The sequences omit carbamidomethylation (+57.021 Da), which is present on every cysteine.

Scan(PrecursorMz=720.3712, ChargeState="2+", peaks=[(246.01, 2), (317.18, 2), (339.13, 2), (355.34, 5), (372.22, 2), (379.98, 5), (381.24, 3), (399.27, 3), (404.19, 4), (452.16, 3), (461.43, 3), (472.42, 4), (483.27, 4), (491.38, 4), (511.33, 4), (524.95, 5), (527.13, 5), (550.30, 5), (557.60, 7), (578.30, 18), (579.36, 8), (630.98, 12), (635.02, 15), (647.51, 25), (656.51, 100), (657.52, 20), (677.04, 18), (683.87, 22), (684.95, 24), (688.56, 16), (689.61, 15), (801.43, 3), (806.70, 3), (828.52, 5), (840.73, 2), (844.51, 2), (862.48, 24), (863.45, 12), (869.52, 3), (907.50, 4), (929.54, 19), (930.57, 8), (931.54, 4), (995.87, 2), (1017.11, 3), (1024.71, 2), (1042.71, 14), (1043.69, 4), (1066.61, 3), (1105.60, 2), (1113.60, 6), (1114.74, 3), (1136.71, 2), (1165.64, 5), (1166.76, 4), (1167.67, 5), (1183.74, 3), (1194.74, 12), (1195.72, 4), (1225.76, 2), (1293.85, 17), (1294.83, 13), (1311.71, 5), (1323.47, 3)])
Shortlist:
* GAPTALTIDSSSAVK plus a sodium ion in place of a proton (+21.982 Da), site not determined	90%
Ion assignments: y13++ (656.51) | y13-H2O++ (647.51) | b9 (862.48) | y9 (929.54) | y6 (578.30) | b14 or y13-H2O (1293.85) | y10 (1042.71) | b9 iso1 (863.45) | b13 (1194.74) | y9 iso1 (930.57) | y6 iso1 (579.36) | y11++ (557.60) | y11 (1113.60) | y13 (1311.71) | y8 (828.52) | b6 (511.33) | a6 (483.27) | y5 (491.38) | b13 iso1 (1195.72) | y4 (404.19) | y10 iso1 (1043.69) | y11 iso1 (1114.74) | y3 (317.18) | b9-H2O (844.51) | y10-H2O (1024.71) | b12-H2O (1105.60)

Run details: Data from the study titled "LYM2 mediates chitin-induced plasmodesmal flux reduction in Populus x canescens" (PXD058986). Sample species: Populus tremula x Populus alba. Recorded for this sample: strain: INRA 717-1B4; material: leaf; extract: chitin bead affinity pull-down, SDS-PAGE gel slice in-gel tryptic digest. Digestion enzyme: trypsin. MS/MS acquired on LTQ Orbitrap Velos. Fragment m/z values are accurate only to about 0.5.